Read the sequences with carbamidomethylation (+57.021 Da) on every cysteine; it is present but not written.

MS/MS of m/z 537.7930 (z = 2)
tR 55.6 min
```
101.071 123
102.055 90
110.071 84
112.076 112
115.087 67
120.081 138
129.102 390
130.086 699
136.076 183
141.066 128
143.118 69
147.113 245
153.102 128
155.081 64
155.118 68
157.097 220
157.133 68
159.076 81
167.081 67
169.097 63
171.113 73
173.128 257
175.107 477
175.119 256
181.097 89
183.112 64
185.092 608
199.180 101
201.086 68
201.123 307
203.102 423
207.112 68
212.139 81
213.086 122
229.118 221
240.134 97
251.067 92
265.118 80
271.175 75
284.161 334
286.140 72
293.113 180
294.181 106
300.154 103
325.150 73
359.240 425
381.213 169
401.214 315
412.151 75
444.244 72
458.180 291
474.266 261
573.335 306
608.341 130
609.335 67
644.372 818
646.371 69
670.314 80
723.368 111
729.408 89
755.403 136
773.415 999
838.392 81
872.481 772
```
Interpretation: TTVEAVDALR - 0.99
Modified residues: none | Chemical formula: C45H79N13O17 | Error: -0.2 ppm | Matched intensity: 56% | Backbone bonds with an ion: 7 of 9 | Taxon: Chlorella vulgaris | Stretches of unproven order: A8-L9
What each peak is:
* 773.42 = y7
* 644.37 = y6
* 872.48 = y8
* 185.09 = b2-H2O
* 175.11 = a2
* 359.24 = y3
* 203.10 = b2
* 284.16 = b3-H2O
* 201.12 = internal-TV
* 573.34 = y5
* 474.27 = y4
* 173.13 = internal-TV-CO
* 175.12 = y1
* 229.12 = internal-VE
* 755.40 = y7-H2O
* 300.15 = internal-VEA
* 102.06 = Imm-E
* 271.18 = y2-NH3
* 171.11 = internal-AV
* 286.14 = internal-AVD
* 143.12 = internal-AV-CO
* 201.09 = internal-EA
* 183.11 = internal-TV-H2O

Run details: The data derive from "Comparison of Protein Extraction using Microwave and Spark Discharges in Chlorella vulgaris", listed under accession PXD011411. Biological source: Chlorella vulgaris. Sample details: material: whole cells; treatment: spark discharge; extract: pellet; time: directly processed. Digestion protease: trypsin. Measured on Q Exactive (HCD).